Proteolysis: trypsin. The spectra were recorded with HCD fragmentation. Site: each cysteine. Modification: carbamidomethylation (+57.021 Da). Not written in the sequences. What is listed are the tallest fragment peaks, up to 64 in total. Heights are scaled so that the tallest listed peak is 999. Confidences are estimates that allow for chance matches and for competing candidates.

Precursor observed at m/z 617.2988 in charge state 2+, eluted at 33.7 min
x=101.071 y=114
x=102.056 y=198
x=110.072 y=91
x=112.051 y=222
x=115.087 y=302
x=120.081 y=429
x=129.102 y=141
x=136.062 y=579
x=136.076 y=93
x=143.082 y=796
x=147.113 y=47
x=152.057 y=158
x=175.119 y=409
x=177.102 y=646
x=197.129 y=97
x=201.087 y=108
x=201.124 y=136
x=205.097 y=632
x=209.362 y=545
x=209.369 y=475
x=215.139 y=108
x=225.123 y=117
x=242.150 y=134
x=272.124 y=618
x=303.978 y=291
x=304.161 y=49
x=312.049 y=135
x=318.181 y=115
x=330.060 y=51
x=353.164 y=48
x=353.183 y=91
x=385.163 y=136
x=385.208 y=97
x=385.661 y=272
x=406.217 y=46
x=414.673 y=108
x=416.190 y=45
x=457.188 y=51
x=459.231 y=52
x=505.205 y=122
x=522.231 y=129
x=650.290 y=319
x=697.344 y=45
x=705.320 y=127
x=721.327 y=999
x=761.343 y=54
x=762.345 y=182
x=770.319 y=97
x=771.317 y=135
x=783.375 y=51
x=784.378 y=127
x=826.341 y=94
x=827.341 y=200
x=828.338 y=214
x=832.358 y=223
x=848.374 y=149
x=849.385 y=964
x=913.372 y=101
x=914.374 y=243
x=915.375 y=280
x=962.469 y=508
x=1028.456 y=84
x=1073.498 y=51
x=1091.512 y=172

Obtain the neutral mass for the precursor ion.
The expression (m/z − 1.00728) × 2 evaluates to 1232.583 Da.

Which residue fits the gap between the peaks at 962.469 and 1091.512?
The spacing comes out at 129.043. That corresponds to glutamate (E), residue mass 129.043.

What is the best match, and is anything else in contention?
AAELQAQW[Dioxidation]ER - 0.90

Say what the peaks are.
m/z 721.327: y5
m/z 849.385: y6
m/z 143.082: b2
m/z 272.124: b3
m/z 962.469: y7
m/z 175.119: y1
m/z 650.290: y4
m/z 115.087: a2
m/z 832.358: y6-17
m/z 102.056: imm E
m/z 1091.512: y8
m/z 242.150: internal LQ
m/z 522.231: y3
m/z 505.205: y3-17
m/z 101.071: imm Q
m/z 201.087: internal AE
m/z 385.208: b4
m/z 1073.498: y8-18
m/z 304.161: y2
m/z 416.190: y6-18^2

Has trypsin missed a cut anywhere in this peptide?
Missed sites: 0.

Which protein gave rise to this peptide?
Spectrin beta chain (Sptbn2, Q68FG2), residues 722 to 731.